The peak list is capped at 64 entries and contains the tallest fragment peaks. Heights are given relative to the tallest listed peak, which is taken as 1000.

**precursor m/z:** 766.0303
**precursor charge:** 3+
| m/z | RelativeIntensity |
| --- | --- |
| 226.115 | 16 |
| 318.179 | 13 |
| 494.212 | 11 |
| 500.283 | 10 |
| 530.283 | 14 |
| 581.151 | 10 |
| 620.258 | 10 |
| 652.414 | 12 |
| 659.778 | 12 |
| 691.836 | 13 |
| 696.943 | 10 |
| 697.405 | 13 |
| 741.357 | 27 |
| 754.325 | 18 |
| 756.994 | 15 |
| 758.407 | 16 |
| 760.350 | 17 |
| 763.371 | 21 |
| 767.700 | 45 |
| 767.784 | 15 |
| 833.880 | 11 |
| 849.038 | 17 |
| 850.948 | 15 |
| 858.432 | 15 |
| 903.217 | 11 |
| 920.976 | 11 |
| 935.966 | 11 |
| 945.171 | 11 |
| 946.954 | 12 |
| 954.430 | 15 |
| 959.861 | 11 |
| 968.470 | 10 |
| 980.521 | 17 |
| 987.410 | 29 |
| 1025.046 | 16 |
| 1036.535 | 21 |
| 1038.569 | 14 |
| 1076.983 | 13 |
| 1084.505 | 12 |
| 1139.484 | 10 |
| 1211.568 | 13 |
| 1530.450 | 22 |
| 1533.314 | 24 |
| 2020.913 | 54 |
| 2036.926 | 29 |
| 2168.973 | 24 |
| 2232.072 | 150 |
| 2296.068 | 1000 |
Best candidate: KFIQDSIFGLC[Carbamidomethyl]PHM[Oxidation]TEDNK
Reliability: 90%
Also possible: none close
Chemical formula: C100H154N26O32S2
Explained intensity: 62%
Protein match: Protein disulfide-isomerase A3 (Pdia3, P27773)
Position in protein: 234-252
Taxon: Mus musculus
Fragment matches: 987.41 is y8; 494.21 is y8 2+; 954.43 is y16 2+; 2020.91 is y17; 1084.51 is y18 2+; 1036.54 is b9; 500.28 is b4-NH3; 763.37 is b13-H2O 2+; 760.35 is precursor-NH3 3+; 2296.07 is precursor

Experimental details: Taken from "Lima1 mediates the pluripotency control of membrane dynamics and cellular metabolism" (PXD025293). The biological material was derived from Mus musculus. Recorded for this sample: treatment: proximity-dependent biotinylation of Lima1 interactors; extract: anti-biotin antibody enrichment of biotinylated peptides. Proteolysis: trypsin. MS instrument: timsTOF Pro. Fragment m/z values are singly charged equivalents where a charge could be assigned, and as recorded otherwise.